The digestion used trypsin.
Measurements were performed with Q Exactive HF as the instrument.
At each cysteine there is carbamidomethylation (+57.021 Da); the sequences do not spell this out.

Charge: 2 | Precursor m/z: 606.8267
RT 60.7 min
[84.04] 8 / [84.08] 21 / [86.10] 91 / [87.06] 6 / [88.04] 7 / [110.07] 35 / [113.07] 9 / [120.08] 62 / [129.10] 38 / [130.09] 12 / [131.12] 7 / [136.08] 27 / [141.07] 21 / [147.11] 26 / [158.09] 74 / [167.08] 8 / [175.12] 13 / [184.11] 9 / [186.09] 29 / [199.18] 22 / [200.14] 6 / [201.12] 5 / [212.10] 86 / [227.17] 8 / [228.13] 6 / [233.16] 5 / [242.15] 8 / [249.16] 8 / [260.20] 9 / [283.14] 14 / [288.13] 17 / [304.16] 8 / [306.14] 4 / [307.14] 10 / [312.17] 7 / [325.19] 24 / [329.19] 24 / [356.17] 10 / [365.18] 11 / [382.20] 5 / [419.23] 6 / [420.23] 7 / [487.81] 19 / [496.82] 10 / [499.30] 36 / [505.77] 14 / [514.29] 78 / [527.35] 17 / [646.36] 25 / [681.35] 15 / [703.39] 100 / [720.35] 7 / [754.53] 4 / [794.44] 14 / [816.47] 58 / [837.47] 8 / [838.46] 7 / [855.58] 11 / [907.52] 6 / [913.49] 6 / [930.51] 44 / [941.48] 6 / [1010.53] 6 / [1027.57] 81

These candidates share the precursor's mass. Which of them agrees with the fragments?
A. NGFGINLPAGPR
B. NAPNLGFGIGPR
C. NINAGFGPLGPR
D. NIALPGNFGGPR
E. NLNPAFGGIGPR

B, i.e. NAPNLGFGIGPR.

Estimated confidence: very strong, 99%
Matched peaks: 86.10 [imm L/I] | 87.06 [a1] | 120.08 [imm F] | 158.09 [a2] | 175.12 [y1] | 184.11 [int(PN-CO)] | 186.09 [b2] | 200.14 [int(NL-CO)] | 212.10 [int(PN)] | 228.13 [int(NL)] | 283.14 [b3] | 312.17 [y3-NH3] | 325.19 [int(PNL)] | 329.19 [y3] | 382.20 [int(PNLG)] | 499.30 [y5] | 505.77 [y10-NH3++] | 514.29 [y10++] | 646.36 [y6] | 703.39 [y7] | 816.47 [y8] | 913.49 [y9-NH3] | 930.51 [y9] | 941.48 [b10] | 1027.57 [y10]